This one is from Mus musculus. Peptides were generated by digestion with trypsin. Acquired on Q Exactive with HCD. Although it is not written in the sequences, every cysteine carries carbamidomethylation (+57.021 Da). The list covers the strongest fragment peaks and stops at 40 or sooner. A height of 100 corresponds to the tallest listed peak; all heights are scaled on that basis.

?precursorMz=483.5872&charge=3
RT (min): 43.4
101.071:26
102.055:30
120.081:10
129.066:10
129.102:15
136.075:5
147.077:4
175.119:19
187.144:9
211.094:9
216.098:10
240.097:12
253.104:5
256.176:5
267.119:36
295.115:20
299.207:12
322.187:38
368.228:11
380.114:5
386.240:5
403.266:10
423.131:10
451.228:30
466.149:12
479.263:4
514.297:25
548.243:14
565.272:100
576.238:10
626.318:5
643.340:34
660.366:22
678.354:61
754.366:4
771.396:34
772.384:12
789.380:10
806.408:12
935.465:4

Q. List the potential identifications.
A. KGLSQEQLNEFR
Assignment confidence: 0.99

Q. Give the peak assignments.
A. 175.119 [y1], 322.187 [y2], 451.228 [y3], 565.272 [y4], 678.354 [y5], 806.408 [y6], 935.465 [y7], 299.207 [b3], 386.240 [b4], 514.297 [b5], 643.340 [b6], 771.396 [b7], 548.243 [y4-NH3], 789.380 [y6-NH3], 368.228 [b4-H2O], 626.318 [b6-NH3], 754.366 [b7-NH3], 216.098 [int. SQ], 101.071 [imm(Q)], 102.055 [imm(E)], 120.081 [imm(F)]